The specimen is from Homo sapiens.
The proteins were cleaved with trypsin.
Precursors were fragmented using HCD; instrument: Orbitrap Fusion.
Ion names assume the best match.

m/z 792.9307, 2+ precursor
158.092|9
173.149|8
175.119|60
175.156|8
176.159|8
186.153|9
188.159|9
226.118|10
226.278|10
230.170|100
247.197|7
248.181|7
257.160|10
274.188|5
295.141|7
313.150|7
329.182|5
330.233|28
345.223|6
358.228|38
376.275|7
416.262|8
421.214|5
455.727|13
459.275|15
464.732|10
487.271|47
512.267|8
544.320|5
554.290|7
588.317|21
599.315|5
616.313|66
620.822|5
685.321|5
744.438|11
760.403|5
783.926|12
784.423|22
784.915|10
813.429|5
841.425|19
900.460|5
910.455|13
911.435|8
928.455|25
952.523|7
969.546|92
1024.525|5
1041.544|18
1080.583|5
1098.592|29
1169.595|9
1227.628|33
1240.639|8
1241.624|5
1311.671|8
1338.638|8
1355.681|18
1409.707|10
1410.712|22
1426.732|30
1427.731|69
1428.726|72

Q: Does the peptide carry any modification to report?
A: Yes, the peptide carries a TMT 6/10/11-plex tag on the N-terminus.

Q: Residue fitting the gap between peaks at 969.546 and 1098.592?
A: The observed gap, 129.046, agrees with the residue mass of glutamate (E), 129.043.

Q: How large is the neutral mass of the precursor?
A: 1583.847 Da, found by subtracting 1.00728 from the m/z and multiplying the difference by 2.

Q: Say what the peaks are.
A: 175.119 y1 +R; 274.188 y2 +V; 345.223 y3 +A; 416.262 y4 +A; 544.320 y5 +Q; 744.438 y7 +SL; 969.546 y9 +PQ; 1098.592 y10 +E; 1227.628 y11 +E; 358.228 b1 +(tmt)-Q; 487.271 b2 +E; 616.313 b3 +E; 841.425 b5 +PQ; 928.455 b6 +S; 1041.544 b7 +L; 1169.595 b8 +Q; 1240.639 b9 +A; 1311.671 b10 +A; 158.092 y1-NH3; 257.160 y2-NH3; 952.523 y9-NH3; 1080.583 y10-H2O; 910.455 b6-H2O; 911.435 b6-NH3; 1024.525 b7-NH3; 330.233 a1; 459.275 a2; 588.317 a3; 813.429 a5; 900.460 a6; 783.926 p-H2O^2; 784.423 p-NH3^2; 226.118 int(PQ); 295.141 int(PQS-H2O); 313.150 int(PQS); 329.182 int(QSL); 554.290 int(PQSLQ); 230.170 cleaved tag

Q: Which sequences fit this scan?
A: (tmt)-QEEPQSLQAAVR (confident, 99%)

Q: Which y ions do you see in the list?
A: y1, y2, y3, y4, y5, y7, y9, y10 and y11.

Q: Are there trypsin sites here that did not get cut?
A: No missed cleavages.

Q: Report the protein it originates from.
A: Protein PML (PML, P29590), residues 361 to 372.